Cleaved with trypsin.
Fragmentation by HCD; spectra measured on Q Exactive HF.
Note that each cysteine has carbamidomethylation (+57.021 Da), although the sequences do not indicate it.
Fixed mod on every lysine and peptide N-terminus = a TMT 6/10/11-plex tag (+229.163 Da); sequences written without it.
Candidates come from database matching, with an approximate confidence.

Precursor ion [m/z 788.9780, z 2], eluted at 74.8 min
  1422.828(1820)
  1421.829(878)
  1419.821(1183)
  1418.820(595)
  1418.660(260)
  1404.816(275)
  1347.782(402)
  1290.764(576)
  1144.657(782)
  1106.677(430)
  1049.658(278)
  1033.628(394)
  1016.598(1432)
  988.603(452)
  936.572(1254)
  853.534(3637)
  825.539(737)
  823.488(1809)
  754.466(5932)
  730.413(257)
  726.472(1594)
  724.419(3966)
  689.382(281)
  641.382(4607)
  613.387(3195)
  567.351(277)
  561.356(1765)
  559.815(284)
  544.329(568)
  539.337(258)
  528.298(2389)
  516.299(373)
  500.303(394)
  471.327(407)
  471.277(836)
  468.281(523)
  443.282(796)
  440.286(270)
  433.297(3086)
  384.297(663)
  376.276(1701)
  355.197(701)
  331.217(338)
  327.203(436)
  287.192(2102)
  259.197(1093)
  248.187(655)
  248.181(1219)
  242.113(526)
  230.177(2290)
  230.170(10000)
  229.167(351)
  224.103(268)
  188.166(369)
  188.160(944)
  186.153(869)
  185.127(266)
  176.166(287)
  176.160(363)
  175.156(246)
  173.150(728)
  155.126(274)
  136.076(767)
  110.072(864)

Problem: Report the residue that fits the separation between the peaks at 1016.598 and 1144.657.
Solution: The spacing comes out at 128.059. That corresponds to glutamine (Q), residue mass 128.059.

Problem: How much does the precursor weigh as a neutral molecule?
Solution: Subtract 1.00728 from the m/z and multiply the result by 2: 1575.941 Da.

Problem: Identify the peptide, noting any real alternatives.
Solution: {"GPSGLLVYQGK": "99%"}

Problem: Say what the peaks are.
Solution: 136.08 -> imm Y; 224.10 -> PSG-H2O internal; 230.17 -> intact tag; 242.11 -> PSG internal; 259.20 -> a1; 287.19 -> b1; 355.20 -> PSGL internal; 376.28 -> y1; 433.30 -> y2; 443.28 -> a3; 468.28 -> PSGLL internal; 471.28 -> b3; 500.30 -> a4; 528.30 -> b4; 544.33 -> y3-NH3; 561.36 -> y3; 567.35 -> PSGLLV internal; 613.39 -> a5; 641.38 -> b5; 724.42 -> y4; 726.47 -> a6; 754.47 -> b6; 823.49 -> y5; 825.54 -> a7; 853.53 -> b7; 936.57 -> y6; 988.60 -> a8; 1016.60 -> b8; 1049.66 -> y7; 1106.68 -> y8; 1144.66 -> b9; 1290.76 -> y10